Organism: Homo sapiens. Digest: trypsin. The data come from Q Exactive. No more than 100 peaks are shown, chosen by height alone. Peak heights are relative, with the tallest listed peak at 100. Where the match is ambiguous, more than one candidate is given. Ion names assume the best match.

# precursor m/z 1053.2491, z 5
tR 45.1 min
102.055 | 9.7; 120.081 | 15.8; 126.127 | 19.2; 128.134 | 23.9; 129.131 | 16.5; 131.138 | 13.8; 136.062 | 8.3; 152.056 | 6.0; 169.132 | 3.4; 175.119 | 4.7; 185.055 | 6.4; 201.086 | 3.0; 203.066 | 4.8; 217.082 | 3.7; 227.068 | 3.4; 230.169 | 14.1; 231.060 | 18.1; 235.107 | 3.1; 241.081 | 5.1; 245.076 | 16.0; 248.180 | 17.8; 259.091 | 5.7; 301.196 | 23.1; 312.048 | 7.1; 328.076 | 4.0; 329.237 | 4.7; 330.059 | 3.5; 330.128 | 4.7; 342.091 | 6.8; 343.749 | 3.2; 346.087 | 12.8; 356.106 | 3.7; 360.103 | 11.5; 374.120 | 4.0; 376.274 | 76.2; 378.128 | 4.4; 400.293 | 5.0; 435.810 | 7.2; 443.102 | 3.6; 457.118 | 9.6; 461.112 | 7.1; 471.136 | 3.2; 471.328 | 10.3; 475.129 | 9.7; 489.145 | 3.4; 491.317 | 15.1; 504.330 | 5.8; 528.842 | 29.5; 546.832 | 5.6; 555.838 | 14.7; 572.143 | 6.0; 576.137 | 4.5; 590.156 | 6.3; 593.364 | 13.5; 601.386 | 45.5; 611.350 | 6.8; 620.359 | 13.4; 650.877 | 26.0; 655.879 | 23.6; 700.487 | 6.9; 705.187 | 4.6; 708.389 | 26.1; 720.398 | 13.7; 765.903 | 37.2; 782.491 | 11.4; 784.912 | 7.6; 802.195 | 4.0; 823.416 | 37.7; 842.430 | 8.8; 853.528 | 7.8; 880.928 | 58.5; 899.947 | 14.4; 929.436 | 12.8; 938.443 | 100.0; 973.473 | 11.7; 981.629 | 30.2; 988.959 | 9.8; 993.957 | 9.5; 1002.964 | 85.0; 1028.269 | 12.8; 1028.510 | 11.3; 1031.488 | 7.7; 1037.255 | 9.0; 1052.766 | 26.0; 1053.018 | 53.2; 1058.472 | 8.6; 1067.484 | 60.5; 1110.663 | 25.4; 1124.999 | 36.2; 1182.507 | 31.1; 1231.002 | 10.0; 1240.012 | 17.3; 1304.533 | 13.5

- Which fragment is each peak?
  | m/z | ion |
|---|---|
| 376.274 | y1 |
| 329.237 | b1 |
| 343.749 | b2^2+ |
| 400.293 | b3^2+ |
| 435.810 | b4^2+ |
| 471.328 | b5^2+ |
| 528.842 | b6^2+ |
| 593.364 | b7^2+ |
| 650.877 | b8^2+ |
| 708.389 | b9^2+ |
| 765.903 | b10^2+ |
| 823.416 | b11^2+ |
| 880.928 | b12^2+ |
| 938.443 | b13^2+ |
| 1002.964 | b14^2+ |
| 1067.484 | b15^2+ |
| 1124.999 | b16^2+ |
| 1182.507 | b17^2+ |
| 929.436 | b13-H2O^2+ |
| 993.957 | b14-H2O^2+ |
| 1058.472 | b15-H2O^2+ |
| 201.086 | internal-EA |
| 203.066 | internal-DD-CO |
| 217.082 | internal-DE-CO |
| 231.060 | internal-DD |
| 241.081 | internal-EE-H2O |
| 245.076 | internal-DE |
| 259.091 | internal-EE |
| 330.128 | internal-EEA |
| 342.091 | internal-DED-H2O |
| 346.087 | internal-DDD |
| 356.106 | internal-DEE-H2O |
| 360.103 | internal-DED |
| 374.120 | internal-DEE |
| 378.128 | internal-DDF |
| 461.112 | internal-DDDD |
| 475.129 | internal-DEDD |
| 489.145 | internal-DDEE |
| 102.055 | immonium E |
| 120.081 | immonium F |
| 230.169 | cleaved tag |
| 126.127 | tag reporter |
| 128.134 | tag reporter |
| 129.131 | tag reporter |
| 131.138 | tag reporter |

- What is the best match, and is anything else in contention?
  [TMT6plex]-VK[TMT6plex]LAADEDDDDDDEEDDDEDDDDDDFDDEEAEEK[TMT6plex]APVK[TMT6plex]
Certainty: confident
Alternatives: none close

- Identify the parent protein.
  Nucleophosmin (NPM1, P06748), residues 156 to 193.

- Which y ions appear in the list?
  y1.

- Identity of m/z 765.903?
  m/z 765.903 is identified as b10^2+, representing the first 10 residues (VKLAADEDDD), charge 2+.